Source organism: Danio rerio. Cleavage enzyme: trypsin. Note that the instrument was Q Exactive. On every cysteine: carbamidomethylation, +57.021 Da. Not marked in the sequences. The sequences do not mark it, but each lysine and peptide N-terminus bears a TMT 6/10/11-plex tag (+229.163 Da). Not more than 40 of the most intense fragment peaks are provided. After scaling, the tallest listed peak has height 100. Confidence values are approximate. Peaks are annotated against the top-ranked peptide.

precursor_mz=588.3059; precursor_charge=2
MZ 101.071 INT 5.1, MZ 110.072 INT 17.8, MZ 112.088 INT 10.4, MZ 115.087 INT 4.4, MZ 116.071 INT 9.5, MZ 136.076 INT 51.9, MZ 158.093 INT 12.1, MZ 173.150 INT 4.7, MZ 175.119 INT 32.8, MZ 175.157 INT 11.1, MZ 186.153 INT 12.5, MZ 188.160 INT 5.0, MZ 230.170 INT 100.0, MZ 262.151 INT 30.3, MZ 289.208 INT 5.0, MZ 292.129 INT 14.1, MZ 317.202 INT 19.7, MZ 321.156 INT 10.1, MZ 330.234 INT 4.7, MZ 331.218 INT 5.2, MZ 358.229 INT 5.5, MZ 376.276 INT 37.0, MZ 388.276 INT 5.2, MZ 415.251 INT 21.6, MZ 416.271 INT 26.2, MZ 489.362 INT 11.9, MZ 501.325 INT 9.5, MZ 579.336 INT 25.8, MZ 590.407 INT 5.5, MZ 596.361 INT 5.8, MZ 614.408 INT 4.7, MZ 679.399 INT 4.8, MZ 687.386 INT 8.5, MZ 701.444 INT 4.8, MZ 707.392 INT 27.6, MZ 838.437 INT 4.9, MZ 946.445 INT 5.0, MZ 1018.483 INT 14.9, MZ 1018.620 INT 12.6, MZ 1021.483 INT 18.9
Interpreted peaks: 175.119: y1+ +R; 317.202: b1+ +S; 416.271: b2+ +V; 579.336: b3+ +Y; 707.392: b4+ +Q; 838.437: b5+ +M; 158.093: y1-NH3+; 321.156: y2-NH3+; 289.208: a1+; 388.276: a2+; 679.399: a4+; 101.071: imm. Q; 112.088: imm. R-NH3; 136.076: imm. Y; 230.170: cleaved tag
Best candidate: SVYQMYR
ID confidence: firm
Molecular formula: C50[13C]4H83N12[15N]O14S; Theoretical neutral mass: 1174.6008 Da; Precursor mass error: -3.0 ppm; Bonds covered: 6 of 6; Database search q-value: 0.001; Species: Danio rerio; Precursor neutral mass: 1174.597 Da; Stretches of unproven order: none